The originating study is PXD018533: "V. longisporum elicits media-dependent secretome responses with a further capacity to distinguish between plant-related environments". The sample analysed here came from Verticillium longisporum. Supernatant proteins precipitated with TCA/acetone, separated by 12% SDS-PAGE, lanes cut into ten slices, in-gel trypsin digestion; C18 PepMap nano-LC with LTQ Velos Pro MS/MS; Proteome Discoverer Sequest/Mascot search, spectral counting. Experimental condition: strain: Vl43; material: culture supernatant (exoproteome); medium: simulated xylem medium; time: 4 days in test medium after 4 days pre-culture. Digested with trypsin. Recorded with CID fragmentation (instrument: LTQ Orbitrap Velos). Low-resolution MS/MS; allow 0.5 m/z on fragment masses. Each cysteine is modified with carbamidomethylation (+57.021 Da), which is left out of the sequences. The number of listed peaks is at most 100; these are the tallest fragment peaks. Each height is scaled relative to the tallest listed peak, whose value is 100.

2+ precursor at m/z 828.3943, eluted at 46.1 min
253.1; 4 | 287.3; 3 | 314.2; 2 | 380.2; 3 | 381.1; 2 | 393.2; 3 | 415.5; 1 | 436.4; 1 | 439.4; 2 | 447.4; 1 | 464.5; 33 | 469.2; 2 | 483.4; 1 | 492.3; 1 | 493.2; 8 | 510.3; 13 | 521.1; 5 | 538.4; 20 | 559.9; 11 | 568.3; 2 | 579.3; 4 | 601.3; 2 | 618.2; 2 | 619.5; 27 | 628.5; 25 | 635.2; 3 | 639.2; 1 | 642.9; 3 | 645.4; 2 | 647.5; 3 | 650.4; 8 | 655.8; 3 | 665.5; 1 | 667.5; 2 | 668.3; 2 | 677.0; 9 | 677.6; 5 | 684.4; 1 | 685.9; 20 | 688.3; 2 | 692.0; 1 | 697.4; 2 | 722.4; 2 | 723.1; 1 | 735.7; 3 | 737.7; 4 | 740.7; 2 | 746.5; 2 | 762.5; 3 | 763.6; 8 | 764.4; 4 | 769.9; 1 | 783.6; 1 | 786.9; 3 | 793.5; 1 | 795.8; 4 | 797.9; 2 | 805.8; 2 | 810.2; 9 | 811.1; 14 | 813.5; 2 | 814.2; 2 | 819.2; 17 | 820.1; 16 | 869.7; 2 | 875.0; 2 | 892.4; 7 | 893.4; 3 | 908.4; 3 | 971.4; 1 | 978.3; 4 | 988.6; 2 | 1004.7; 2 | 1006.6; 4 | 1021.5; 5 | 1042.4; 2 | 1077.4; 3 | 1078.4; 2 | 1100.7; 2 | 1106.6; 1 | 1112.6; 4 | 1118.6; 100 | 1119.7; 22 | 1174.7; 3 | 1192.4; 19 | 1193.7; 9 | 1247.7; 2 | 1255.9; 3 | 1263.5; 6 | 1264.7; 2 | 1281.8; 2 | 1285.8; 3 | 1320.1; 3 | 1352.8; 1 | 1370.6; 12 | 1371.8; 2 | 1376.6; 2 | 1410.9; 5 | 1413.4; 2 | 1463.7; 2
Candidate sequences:
1) WVDHPEELADAFAR (99%)
Precursor error: +0.0 ppm
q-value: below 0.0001
Order not shown by the fragments: W1-V2, A13-R14
Interpreted peaks: 393.2 y3+ | 464.5 y4+ | 510.3 a4+ | 538.4 b4+ | 559.9 y10++ | 579.3 y5+ | 619.5 y11-H2O++ | 628.5 y11++ | 635.2 b5+ | 650.4 y6+ | 677.0 y12-H2O++ | 685.9 y12++ | 763.6 y7+ | 819.2 p-H2O++ | 892.4 y8+ | 988.6 b8-H2O+ | 1006.6 b8+ | 1021.5 y9+ | 1077.4 b9+ | 1078.4 b9+ M+1 | 1100.7 y10-H2O+ | 1118.6 y10+ | 1119.7 y10+ M+1 | 1174.7 b10-H2O+ | 1192.4 b10+ | 1255.9 y11+ | 1263.5 b11+ | 1264.7 b11+ M+1 | 1370.6 y12+ | 1410.9 b12+